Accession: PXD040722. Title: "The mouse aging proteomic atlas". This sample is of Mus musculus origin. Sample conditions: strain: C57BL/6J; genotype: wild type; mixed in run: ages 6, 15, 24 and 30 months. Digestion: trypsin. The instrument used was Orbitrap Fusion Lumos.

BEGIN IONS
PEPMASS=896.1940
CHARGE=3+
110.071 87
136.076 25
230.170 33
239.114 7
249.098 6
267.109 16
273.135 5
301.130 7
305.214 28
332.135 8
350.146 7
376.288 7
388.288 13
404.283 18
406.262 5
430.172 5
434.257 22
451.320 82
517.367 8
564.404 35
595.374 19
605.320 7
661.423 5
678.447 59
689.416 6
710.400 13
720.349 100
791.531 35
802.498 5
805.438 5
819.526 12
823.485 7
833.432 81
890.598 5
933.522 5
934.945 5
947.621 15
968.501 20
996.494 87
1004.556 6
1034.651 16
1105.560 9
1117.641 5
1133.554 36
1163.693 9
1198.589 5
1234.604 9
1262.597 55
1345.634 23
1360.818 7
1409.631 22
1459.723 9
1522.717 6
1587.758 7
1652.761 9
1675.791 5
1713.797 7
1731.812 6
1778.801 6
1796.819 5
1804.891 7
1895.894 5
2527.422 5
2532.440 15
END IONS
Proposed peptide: [TMTpro]-VISAEEALPGRTEPIPVTAK[TMTpro]
Conf.: 90%
PTMs: a TMTpro tag on the N-terminus and a TMTpro tag on K20
Theoretical neutral mass: 2685.5562 Da
Precursor error: +1.5 ppm
Bond coverage: 7 of 19
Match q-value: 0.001
From protein: Mitochondrial peptide methionine sulfoxide reductase (Msra, Q9D6Y7)
Organism: Mus musculus
Neutral mass: 2685.560 Da
Order taken from the database: S3-E6, P9-I15, P16-A19
Assigned peaks:
451.320,y1
819.526,y5
404.283,b1
517.367,b2
933.522,b6
1004.556,b7
1117.641,b8
802.498,y5-17
376.288,a1
305.214,cleaved tag